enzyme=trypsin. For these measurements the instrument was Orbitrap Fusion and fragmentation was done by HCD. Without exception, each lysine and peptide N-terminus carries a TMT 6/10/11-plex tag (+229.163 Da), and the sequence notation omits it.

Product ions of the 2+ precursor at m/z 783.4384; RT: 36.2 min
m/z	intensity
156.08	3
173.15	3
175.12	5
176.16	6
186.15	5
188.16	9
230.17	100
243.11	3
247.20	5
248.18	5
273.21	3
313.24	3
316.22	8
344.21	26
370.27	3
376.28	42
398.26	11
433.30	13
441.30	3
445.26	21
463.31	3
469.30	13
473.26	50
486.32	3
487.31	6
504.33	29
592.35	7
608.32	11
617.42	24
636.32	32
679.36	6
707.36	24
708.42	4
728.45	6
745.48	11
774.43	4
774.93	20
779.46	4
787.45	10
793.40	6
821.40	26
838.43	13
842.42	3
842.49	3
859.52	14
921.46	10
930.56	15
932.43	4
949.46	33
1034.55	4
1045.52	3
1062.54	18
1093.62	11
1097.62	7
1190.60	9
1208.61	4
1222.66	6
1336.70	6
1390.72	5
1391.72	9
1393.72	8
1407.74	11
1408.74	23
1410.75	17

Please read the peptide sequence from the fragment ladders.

Charge 2+ and m/z 783.4384 put the neutral mass of the precursor at 1564.862 Da.

y series from the C-terminal end, starting value H2O + H+ (19.018):
y1 376.28: +357.26 = K(+229.16)
y2 504.33: +128.05 = Q
y3 617.42: +113.09 = L/I
y4 745.48: +128.06 = Q
y5 859.52: +114.04 = N
y6 930.56: +71.04 = A
y7 1093.62: +163.06 = Y
y8 1222.66: +129.04 = E
Subtracting the last y ion from MH+: 343.21 = N with the terminal +229.16

Starting from a proton (1.007), the b series reads from the N-terminus:
b1 344.21: +343.20 = N with the terminal +229.16
b2 473.26: +129.05 = E
b3 636.32: +163.06 = Y
b4 707.36: +71.04 = A
b5 821.40: +114.04 = N
b6 949.46: +128.06 = Q
b7 1062.54: +113.08 = L/I
b8 1190.60: +128.06 = Q
Beyond the last b ion, up to the whole peptide (MH+, less water): 357.26 = K(+229.16)

Peptide matched to the spectrum: NEYANQLQK, computed mass 1564.862 Da. These steps cannot tell L from I.

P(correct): 0.99
Assigned peaks:
mz,ion
230.17,intact tag
243.11,NQ internal
316.22,a1
344.21,b1
376.28,y1
445.26,a2
473.26,b2
486.32,y2-H2O
487.31,y2-NH3
504.33,y2
608.32,a3
617.42,y3
636.32,b3
679.36,a4
707.36,b4
728.45,y4-NH3
745.48,y4
774.43,p-H2O(2+)
774.93,p-NH3(2+)
793.40,a5
821.40,b5
842.49,y5-NH3
859.52,y5
921.46,a6
930.56,y6
932.43,b6-NH3
949.46,b6
1034.55,a7
1045.52,b7-NH3
1062.54,b7
1093.62,y7
1190.60,b8
1222.66,y8